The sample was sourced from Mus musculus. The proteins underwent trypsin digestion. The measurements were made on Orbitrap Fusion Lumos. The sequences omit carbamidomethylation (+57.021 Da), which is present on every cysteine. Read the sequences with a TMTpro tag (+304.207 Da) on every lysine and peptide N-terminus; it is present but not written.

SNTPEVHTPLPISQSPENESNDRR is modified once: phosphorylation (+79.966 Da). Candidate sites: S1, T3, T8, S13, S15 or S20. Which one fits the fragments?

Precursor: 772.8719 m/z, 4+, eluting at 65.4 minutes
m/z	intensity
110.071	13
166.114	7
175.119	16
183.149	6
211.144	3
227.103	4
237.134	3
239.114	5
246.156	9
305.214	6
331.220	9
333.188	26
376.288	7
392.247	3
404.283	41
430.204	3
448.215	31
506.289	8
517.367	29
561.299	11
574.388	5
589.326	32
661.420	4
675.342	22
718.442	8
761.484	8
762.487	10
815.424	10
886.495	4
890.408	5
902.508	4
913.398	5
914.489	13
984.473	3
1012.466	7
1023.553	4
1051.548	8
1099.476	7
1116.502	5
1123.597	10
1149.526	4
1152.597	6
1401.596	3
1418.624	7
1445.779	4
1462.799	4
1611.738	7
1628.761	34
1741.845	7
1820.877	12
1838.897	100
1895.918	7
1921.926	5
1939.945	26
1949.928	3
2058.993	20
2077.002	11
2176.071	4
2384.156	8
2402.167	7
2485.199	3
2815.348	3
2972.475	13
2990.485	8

Fits T3, not S1: b1+ at 392.247 and b2+ at 506.289. The modification must be on T3, not on T8, to fit b6+ at 1012.466, y17+ at 1939.945 and y18+ at 2077.002. Take y14+ at 1628.761, y16+ at 1838.897 and y17+ at 1939.945: this evidence fits T3 and not S13. The modification is placed on T3, which gives SNT[Phospho]PEVHTPLPISQSPENESNDRR.

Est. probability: 99%
Assigned peaks: imm(H) at 110.07, y2++ at 166.11, y1+ at 175.12, PL-CO internal at 183.15, PL internal at 211.14, PE internal at 227.10, VH internal at 237.13, HT internal at 239.11, cleaved tag at 305.21, y2+ at 331.22, b1+ at 392.25, b2+ at 506.29, b3-H3PO4+ at 589.33, b5-H3PO4+ at 815.42, y7+ at 890.41, b5+ at 913.40, b6-H3PO4+ at 914.49, a6+ at 984.47, b6+ at 1012.47, b7-H3PO4+ at 1051.55, y9-NH3+ at 1099.48, y9+ at 1116.50, b7+ at 1149.53, b8-H3PO4+ at 1152.60, y12-NH3+ at 1401.60, y12+ at 1418.62, y14-NH3+ at 1611.74, y14+ at 1628.76, y15+ at 1741.85, y16-H2O+ at 1820.88, y16+ at 1838.90, y17-H2O+ at 1921.93, y17+ at 1939.95, y18-H2O+ at 2058.99, y18+ at 2077.00, y19+ at 2176.07, y21-H2O+ at 2384.16, y21+ at 2402.17, y22-H3PO4+ at 2485.20